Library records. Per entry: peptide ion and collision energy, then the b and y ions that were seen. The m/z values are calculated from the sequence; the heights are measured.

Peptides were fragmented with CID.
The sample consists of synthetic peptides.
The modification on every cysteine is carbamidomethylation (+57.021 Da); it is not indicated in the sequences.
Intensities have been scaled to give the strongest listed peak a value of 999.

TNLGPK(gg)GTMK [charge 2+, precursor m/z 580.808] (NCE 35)
216.098 390 b2
278.153 30 y2
329.182 170 b3
339.684 30 y5^2
379.201 40 y3
386.203 80 b4
388.210 80 y6^2
416.721 90 y7^2
436.222 310 y4
442.235 20 b8^2
473.263 759 y8^2
483.256 20 b5
507.755 40 b9^2
530.284 110 y9^2
678.360 30 y5
725.394 140 b6
775.413 490 y6
782.416 20 b7
832.435 999 y7
883.463 30 b8
945.519 300 y8
1014.504 110 b9

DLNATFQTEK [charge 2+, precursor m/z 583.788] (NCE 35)
229.118 200 b2
276.155 25 y2
343.161 225 b3
377.203 250 y3
414.198 450 b4
469.733 549 y8^2
505.262 200 y4
515.246 250 b5
526.275 75 y9^2
652.330 624 y5
662.314 75 b6
753.378 999 y6
790.373 125 b7
824.415 549 y7
891.421 50 b8
938.458 849 y8
1020.463 75 b9

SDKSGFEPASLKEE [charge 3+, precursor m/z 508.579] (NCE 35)
203.066 10 b2
303.161 20 y5^2
311.645 10 b6^2
331.161 10 b3
376.167 210 b7^2
387.206 999 y7^2
405.198 50 y3
424.693 110 b8^2
451.727 30 y8^2
460.211 160 b9^2
518.282 50 y4
560.269 30 b11^2
605.314 220 y5
622.283 50 b6
624.317 30 b12^2
661.335 40 y12^2
676.351 40 y6
688.838 50 b13^2
751.326 410 b7
773.404 140 y7

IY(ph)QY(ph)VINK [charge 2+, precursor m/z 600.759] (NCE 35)
237.158 20 y4^2
261.156 320 y2
357.121 829 b2
358.673 100 y5^2
374.240 370 y3
422.702 40 y6^2
473.308 290 y4
485.180 320 b3
544.217 250 y7^2
716.338 430 y5
728.209 210 b4
827.278 999 b5
844.396 869 y6
940.362 270 b6
1054.405 420 b7
1087.426 360 y7

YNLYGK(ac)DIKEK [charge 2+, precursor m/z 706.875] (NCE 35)
276.155 60 y2
278.114 480 b2
391.198 330 b3
404.250 100 y3
448.711 10 b7^2
511.779 50 y8^2
517.334 250 y4
554.261 60 b4
568.322 430 y9^2
611.282 30 b5
625.343 240 y10^2
632.361 190 y5
633.822 40 b10^2
781.388 60 b6
802.467 120 y6
859.488 999 y7
896.415 160 b7
1009.499 110 b8
1022.552 969 y8
1135.636 390 y9
1137.594 40 b9
1249.679 20 y10
1266.636 160 b10

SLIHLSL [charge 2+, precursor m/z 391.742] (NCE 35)
132.102 130 y1
201.123 340 b2
219.134 40 y2
314.207 150 b3
326.195 80 b6^2
332.218 50 y3
348.226 70 y6^2
451.266 50 b4
469.277 50 y4
564.350 70 b5
582.361 999 y5
651.382 340 b6

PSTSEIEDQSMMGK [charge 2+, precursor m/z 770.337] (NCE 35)
286.140 40 b3
335.175 130 y3
373.172 30 b4
466.215 250 y4
502.214 230 b5
519.733 40 y9^2
553.247 190 y5
584.255 20 y10^2
615.298 200 b6
627.771 10 y11^2
678.294 120 y12^2
681.306 320 y6
721.811 80 y13^2
744.341 130 b7
796.333 440 y7
859.368 350 b8
925.375 999 y8
987.427 110 b9
1038.459 919 y9
1074.459 60 b10
1167.502 210 y10
1205.499 110 b11
1254.534 240 y11
1336.540 110 b12
1355.582 190 y12
1393.561 50 b13
1442.614 130 y13

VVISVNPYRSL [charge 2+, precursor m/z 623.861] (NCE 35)
199.144 88 b2
219.134 59 y2
312.228 59 b3
375.235 59 y3
399.260 88 b4
498.329 147 b5
514.798 147 b9^2
524.793 588 y9^2
538.298 88 y4
558.314 147 b10^2
574.327 88 y10^2
612.372 118 b6
635.351 705 y5
709.424 118 b7
749.394 999 y6
848.462 206 y7
872.488 59 b8
935.495 411 y8
1028.589 176 b9
1048.579 235 y9